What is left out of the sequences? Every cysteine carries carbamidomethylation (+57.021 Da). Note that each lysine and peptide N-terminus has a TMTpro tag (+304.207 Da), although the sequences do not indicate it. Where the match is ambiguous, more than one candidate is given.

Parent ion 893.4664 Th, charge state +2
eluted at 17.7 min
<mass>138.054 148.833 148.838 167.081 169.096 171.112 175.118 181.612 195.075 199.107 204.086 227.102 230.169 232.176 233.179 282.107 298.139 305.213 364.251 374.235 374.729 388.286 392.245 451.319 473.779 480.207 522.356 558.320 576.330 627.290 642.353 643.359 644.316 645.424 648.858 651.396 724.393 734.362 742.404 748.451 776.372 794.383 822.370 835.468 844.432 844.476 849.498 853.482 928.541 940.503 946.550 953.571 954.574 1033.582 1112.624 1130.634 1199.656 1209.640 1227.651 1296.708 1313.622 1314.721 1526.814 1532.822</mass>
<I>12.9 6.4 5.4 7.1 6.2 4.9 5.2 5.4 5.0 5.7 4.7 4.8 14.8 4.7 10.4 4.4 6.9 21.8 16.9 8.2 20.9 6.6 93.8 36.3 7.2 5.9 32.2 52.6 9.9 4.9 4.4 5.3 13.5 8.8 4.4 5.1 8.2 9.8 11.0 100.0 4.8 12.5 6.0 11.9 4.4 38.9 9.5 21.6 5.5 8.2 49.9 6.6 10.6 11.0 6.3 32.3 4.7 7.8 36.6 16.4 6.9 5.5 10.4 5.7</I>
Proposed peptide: SPS[Phospho]PSPTPEAK [98%]
PTMs: phosphorylation on S3 | Chemical formula: C63[13C]14H127N14[15N]4O27P | Error: -1.4 ppm | Intensity explained: 63% | Cleavages seen: 9 of 10 | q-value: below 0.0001 | Protein match: SWI/SNF complex subunit SMARCC2 (SMARCC2, Q8TAQ2) | Protein positions: 302-312 | Protein's organism: Homo sapiens | Observed mass: 1784.918 Da | Order not shown by the fragments: P2-S3
Fragment ions: 451.32 = y1, 522.36 = y2, 651.40 = y3, 748.45 = y4, 849.50 = y5, 946.55 = y6, 473.78 = y6^2+, 1033.58 = y7, 1130.63 = y8, 392.25 = b1, 928.54 = y6-H2O, 1112.62 = y8-H2O, 1199.66 = y9-H3PO4, 1296.71 = y10-H3PO4, 648.86 = y10-H3PO4^2+, 558.32 = b3-H3PO4, 742.40 = b5-H3PO4, 822.37 = b5-H2O, 940.50 = b7-H3PO4, 364.25 = a1, 844.48 = precursor-H3PO4^2+, 171.11 = PT-CO internal, 199.11 = PT internal, 227.10 = PE internal, 298.14 = PEA internal, 305.21 = whole tag

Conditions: The sample originates from Homo sapiens. Cleavage enzyme: trypsin. Recorded with HCD fragmentation (instrument: Orbitrap Eclipse).